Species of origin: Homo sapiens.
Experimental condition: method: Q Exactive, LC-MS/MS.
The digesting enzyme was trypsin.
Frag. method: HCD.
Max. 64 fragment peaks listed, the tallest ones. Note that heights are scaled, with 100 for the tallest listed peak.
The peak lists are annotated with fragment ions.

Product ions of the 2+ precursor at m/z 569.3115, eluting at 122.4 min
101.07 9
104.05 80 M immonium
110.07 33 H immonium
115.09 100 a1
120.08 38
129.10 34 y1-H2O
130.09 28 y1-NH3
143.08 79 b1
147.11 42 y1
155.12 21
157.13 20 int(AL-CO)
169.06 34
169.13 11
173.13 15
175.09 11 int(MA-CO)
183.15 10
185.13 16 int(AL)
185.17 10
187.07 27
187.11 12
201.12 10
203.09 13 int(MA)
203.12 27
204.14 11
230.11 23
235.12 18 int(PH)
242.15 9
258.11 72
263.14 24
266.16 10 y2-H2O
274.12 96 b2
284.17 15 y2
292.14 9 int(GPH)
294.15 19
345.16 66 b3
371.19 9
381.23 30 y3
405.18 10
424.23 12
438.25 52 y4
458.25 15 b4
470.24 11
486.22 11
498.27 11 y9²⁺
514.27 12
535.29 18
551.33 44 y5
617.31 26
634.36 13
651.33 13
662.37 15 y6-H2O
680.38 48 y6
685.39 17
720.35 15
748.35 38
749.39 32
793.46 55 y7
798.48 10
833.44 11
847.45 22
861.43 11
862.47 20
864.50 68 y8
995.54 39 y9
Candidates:
#1 [Carbamyl]-VMALELGPHK (99%)
Mass error: +6.4 ppm; Source protein: L-xylulose reductase (DCXR, Q7Z4W1); Taxon: Homo sapiens; Neutral mass: 1136.608 Da